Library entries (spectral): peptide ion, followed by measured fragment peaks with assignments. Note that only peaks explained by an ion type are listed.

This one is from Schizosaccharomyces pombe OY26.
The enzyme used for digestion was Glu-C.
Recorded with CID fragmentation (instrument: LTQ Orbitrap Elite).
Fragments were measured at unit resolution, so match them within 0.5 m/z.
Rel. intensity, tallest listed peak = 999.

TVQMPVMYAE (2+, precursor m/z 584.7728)
	329.2[284] [b3]
	382.4[464] [y3]
	383.3[42] [y3 M+1]
	460.3[327] [b4]
	495.2[49] [y4-H2O]
	513.3[412] [y4]
	514.5[39] [y4 M+1]
	656.4[507] [b6]
	709.4[999] [y6]
	710.4[52] [y6 M+1]
	769.6[87] [b7-H2O]
	787.5[834] [b7]
	788.4[40] [b7 M+1]
	840.5[110] [y7]
	932.5[63] [b8-H2O]
	950.6[689] [b8]
	951.7[49] [b8 M+1]
	1021.5[390] [b9]
Match probability: 0.99

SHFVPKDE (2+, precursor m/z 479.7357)
	148.1[36] [y1]
	197.0[60] [a2]
	207.0[90] [b2-H2O]
	225.0[999] [b2]
	245.0[107] [y2-H2O or y4²⁺]
	263.1[116] [y2]
	354.2[165] [b3-H2O]
	355.1[48] [b3-H2O M+1]
	372.2[982] [b3]
	373.2[233] [b3 M+1]
	436.5[387] [y7²⁺]
	488.2[907] [y4]
	489.2[171] [y4 M+1]
	568.3[54] [b5]
	587.3[604] [y5]
	588.3[144] [y5 M+1]
	678.4[30] [b6-H2O]
	696.4[53] [b6]
	716.3[30] [y6-H2O]
	734.3[858] [y6]
	735.4[294] [y6 M+1]
Match probability: 0.99